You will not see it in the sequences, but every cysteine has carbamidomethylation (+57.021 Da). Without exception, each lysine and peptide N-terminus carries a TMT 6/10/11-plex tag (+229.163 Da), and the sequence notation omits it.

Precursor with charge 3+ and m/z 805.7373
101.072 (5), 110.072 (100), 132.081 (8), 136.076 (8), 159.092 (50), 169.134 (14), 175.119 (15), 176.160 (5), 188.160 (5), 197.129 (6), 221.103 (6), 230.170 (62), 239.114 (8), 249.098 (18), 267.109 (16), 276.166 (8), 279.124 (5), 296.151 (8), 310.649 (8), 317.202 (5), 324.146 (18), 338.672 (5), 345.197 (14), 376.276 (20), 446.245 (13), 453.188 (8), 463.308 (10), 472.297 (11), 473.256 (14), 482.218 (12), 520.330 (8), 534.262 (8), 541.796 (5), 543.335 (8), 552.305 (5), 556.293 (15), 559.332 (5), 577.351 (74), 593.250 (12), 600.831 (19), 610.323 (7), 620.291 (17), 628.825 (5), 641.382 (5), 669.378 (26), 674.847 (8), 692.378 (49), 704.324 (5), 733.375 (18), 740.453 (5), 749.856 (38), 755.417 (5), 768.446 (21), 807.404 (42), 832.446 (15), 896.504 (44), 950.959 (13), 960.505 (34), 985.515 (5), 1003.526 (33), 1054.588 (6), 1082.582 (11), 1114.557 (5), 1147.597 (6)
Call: DQM[Oxidation]LVQWHEPVN[Deamidated]DGGSK (99%)
Error: -1.7 ppm
Source protein: Titin (Ttn, A2ASS6)
Species: Mus musculus
Order not fixed by the main ion series: W7-E9, P10-V11
Interpreted peaks: imm H at 110.072, y4 at 577.351, cleaved tag at 230.170, imm W at 159.092, y5 at 692.378, b6-CH4SO at 896.504, y6 at 807.404, b6 at 960.505, y8 at 1003.526, b4-CH4SO at 669.378, b5-CH4SO at 768.446, y1 at 376.276, internal HE-H2O at 249.098, b4 at 733.375, internal WH at 324.146, b3 at 620.291, internal HE at 267.109, b5 at 832.446, b3-CH4SO at 556.293, b1 at 345.197, b2 at 473.256, internal PV-CO at 169.134, b7-CH4SO at 1082.582, y2 at 463.308, internal WH-CO at 296.151, internal HE-CO at 239.114, internal WHE at 453.188, y3 at 520.330, internal PV at 197.129, imm Q at 101.072, a1 at 317.202, y8-H2O at 985.515, y9-H2O at 1114.557

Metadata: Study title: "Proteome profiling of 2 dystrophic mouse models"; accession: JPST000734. The sample analysed here came from Mus musculus. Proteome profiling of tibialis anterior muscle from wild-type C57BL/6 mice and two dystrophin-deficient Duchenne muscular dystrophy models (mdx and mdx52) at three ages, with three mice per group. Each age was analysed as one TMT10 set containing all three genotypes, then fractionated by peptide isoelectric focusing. Recorded for this sample: strain: C57BL/6 background; material: tibialis anterior muscle; health: mixed: healthy and Duchenne muscular dystrophy models; time: 16 weeks of age; multiplexed genotypes: wild type, mdx, mdx52 (3 mice each); fraction: IEF fraction 19. Digested with trypsin. Instrument and fragmentation method: Q Exactive, HCD.